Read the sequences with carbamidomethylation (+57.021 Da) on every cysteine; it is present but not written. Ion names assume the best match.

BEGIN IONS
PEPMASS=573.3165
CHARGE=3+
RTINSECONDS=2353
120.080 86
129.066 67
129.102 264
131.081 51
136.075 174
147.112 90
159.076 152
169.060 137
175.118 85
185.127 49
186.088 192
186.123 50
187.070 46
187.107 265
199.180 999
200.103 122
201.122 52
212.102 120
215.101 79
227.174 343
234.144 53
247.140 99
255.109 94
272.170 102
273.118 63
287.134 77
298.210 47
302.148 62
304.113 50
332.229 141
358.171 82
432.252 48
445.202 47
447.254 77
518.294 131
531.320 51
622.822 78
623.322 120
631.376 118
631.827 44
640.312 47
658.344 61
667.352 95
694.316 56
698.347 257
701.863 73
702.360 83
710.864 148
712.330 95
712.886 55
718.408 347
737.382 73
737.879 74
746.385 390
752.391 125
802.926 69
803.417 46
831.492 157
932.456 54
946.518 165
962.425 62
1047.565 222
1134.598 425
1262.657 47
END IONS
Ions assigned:
mz,ion
129.102,y1-H2O
131.081,internal AS-CO
147.112,y1
159.076,internal AS
185.127,internal IA
186.123,internal GK
187.070,internal AD
199.180,a2
200.103,internal AQ
201.122,internal IS
227.174,b2
287.134,internal SAQ
298.210,b3
304.113,internal STD
332.229,y3
358.171,internal ASAQ
447.254,y4
518.294,y5
622.822,y12-H2O++
623.322,y12-NH3++
631.376,y6
631.827,y12++
658.344,y13-H2O++
667.352,y13++
701.863,y14-H2O++
702.360,y14-H2O++ iso1
710.864,y14++
718.408,y7
737.382,y15-H2O++
737.879,y15-NH3++
746.385,y15++
802.926,y16++
831.492,y8
946.518,y9
1047.565,y10
1134.598,y11
1262.657,y12
Top hit: IIASAQSTDISLADGKK
Confidence in the match: almost certain
Competing matches: -
Share of listed intensity explained: 68% | Backbone bonds with an ion: 15 of 16 | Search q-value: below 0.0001 | Residues whose order the peaks leave open: G15-K16

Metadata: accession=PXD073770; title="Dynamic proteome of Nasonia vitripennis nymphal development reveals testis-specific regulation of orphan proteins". In terms of species, the sample is from Nasonia vitripennis. Proteins were subjected to digestion with trypsin. These spectra were measured on Q Exactive HF.